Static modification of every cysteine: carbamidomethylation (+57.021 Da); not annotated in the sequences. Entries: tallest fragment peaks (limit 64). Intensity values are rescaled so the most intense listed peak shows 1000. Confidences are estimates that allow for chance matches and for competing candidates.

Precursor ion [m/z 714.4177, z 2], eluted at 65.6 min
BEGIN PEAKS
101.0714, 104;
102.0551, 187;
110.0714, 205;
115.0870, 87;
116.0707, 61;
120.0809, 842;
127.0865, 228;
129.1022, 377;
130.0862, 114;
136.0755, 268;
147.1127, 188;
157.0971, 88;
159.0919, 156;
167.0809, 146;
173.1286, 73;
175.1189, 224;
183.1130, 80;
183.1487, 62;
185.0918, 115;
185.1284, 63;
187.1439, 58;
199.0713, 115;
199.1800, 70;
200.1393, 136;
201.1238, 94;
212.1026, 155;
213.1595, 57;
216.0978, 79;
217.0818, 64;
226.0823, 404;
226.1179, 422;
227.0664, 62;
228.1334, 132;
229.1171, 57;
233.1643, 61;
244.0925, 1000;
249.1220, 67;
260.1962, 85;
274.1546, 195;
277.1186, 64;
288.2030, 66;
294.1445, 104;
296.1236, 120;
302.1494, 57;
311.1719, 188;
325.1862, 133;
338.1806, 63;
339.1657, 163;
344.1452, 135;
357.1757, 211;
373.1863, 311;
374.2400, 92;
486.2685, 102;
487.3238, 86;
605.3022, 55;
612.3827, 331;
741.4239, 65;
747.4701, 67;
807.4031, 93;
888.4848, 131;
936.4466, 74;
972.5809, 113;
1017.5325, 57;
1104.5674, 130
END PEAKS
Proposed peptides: {"ENIVPQFILNLK": "99%"}
Modifications: none | Share of listed intensity explained: 47% | Cleavages seen: 8 of 11 | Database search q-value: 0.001
Peak labels: 244.0925 b_2; 120.0809 imm(F); 226.0823 b_2-H2O; 129.1022 y_1-H2O; 373.1863 internal PQF; 357.1757 b_3; 147.1127 y_1; 102.0551 a_1; 339.1657 b_3-H2O; 325.1862 internal VPQ; 130.0862 y_1-NH3; 972.5809 y_8; 101.0714 imm(Q); 486.2685 internal PQFI; 374.2400 y_3; 487.3238 y_4; 260.1962 y_2; 216.0978 a_2; 747.4701 y_6; 227.0664 b_2-NH3

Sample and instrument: Proteins were proteolysed with trypsin. The technique used to fragment the peptides was HCD.